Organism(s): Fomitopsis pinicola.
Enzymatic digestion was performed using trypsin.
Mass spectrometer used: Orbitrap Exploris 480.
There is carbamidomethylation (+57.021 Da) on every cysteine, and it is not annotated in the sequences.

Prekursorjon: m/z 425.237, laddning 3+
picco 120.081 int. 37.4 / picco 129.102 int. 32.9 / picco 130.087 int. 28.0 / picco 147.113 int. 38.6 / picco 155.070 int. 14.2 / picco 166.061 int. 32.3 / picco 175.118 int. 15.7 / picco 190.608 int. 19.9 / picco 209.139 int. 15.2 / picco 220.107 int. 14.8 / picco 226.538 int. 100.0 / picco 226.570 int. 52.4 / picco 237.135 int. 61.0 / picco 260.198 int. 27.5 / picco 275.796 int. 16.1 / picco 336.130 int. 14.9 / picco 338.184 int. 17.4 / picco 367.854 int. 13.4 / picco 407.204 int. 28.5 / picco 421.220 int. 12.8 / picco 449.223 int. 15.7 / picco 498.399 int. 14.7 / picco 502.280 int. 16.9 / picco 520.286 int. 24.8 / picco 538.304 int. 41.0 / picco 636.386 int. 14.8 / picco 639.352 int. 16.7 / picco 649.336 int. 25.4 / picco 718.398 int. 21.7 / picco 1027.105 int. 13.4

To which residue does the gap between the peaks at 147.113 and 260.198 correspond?
The interval measures 113.085 and matches leucine or isoleucine (L/I), residue mass 113.084.

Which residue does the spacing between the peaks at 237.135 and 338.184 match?
They sit 101.049 apart, and that matches threonine (T) (residue mass 101.048).

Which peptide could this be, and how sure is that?
* VHTSLPTFMLK [99%]

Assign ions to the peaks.
y1 +K = 147.113, y2 +L = 260.198, y5 +TFM = 639.352, b2 +VH = 237.135, b3 +T = 338.184, b5 +SL = 538.304, y1-H2O = 129.102, y1-NH3 = 130.087, b4-H2O = 407.204, b5-H2O = 520.286, b7-H2O = 718.398, a2 = 209.139, imm F = 120.081

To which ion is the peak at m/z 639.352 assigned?
The m/z 639.352 peak is y5, meaning the last 5 residues (TFMLK), charge 1+.

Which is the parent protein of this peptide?
FAD/NAD-binding domain-containing protein (FOMPIDRAFT_143501, S8F254, Fomitopsis schrenkii), residues 453 to 463 (shared; other genes: 1).

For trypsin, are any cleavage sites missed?
Count: 0.

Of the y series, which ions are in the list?
y1, y2 and y5.